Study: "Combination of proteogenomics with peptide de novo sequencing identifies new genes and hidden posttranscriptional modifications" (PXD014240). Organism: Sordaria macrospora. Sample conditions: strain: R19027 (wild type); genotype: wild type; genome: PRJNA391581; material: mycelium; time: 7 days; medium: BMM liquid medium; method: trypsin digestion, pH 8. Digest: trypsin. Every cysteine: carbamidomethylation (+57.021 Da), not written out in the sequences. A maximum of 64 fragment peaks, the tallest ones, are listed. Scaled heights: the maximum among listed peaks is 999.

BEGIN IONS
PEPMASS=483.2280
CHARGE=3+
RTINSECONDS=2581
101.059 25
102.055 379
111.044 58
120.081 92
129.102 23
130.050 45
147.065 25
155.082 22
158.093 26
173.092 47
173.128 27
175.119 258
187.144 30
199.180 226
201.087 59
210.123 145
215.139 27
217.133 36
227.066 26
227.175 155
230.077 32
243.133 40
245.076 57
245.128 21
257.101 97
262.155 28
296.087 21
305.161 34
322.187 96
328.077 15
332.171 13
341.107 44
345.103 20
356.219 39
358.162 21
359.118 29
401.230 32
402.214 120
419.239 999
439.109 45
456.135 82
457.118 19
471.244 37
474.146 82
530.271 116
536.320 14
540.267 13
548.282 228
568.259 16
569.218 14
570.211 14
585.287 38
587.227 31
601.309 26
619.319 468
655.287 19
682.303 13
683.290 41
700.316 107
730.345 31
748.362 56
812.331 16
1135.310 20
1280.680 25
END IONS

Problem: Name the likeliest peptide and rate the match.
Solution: LLEDNDEAEPFR
P(correct): 0.99

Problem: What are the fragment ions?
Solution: 175.119: y1; 322.187: y2; 419.239: y3; 210.123: y3^2; 548.282: y4; 619.319: y5; 748.362: y6; 227.175: b2; 356.219: b3; 471.244: b4; 585.287: b5; 700.316: b6; 158.093: y1-17; 305.161: y2-17; 401.230: y3-18; 402.214: y3-17; 530.271: y4-18; 601.309: y5-18; 730.345: y6-18; 568.259: b5-17; 682.303: b6-18; 683.290: b6-17; 812.331: b7-17; 199.180: a2; 173.092: int. EA-28; 201.087: int. EA; 215.139: int. LE-28; 217.133: int. PF-28; 227.066: int. ED-18; 230.077: int. DN; 243.133: int. LE; 245.076: int. ED; 245.128: int. PF; 341.107: int. EDN-18; 345.103: int. DND; 358.162: int. LED; 359.118: int. EDN; 474.146: int. EDND; 102.055: Imm-E; 120.081: Imm-F

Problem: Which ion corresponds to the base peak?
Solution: Peak at m/z 419.239, assigned y3: the last 3 residues (PFR), charge 1+.

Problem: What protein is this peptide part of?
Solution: Xaa-Pro aminopeptidase (SMACR_04549, A0A8S8ZHE1), residues 79 to 90.

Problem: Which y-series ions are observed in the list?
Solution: y1, y2, y3, y4, y5 and y6.